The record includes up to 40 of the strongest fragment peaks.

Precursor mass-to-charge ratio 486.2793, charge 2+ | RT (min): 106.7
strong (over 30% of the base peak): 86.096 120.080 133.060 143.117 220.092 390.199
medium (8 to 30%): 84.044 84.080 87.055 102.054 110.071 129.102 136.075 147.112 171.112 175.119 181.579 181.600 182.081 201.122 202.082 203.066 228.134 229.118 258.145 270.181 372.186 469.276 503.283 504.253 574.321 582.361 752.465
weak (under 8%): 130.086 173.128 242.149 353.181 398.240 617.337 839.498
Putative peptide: GLVQALGLSN, very high, 99%
PTMs: none; Chemical formula: C42H74N12O14; Matched intensity: 72%; Backbone bonds with an ion: 7 of 9; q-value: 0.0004; Protein's organism: Homo sapiens; Residues whose order the peaks leave open: G1-L2, G7-L8
Ion assignments: 84.044 immonium Q-NH3, 86.096 immonium L/I, 87.055 immonium N, 133.060 y1+, 143.117 a2+, 171.112 b2+, 173.128 int LS-CO, 201.122 int LS, 202.082 y2-H2O+, 203.066 y2-NH3+, 220.092 y2+, 228.134 int VQ, 242.149 int ALG, 258.145 int GLS, 270.181 b3+, 372.186 y4-H2O+, 390.199 y4+, 398.240 b4+, 469.276 b5+, 503.283 y5+, 574.321 y6+, 582.361 b6+, 752.465 b8+, 839.498 b9+

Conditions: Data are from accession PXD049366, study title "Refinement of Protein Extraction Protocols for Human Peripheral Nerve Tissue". The sample analysed here came from Homo sapiens. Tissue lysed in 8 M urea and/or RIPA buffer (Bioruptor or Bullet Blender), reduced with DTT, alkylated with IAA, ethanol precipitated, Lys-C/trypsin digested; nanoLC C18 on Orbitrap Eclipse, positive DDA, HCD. Proteins were proteolysed with trypsin. Run on Orbitrap Eclipse, fragmented with HCD.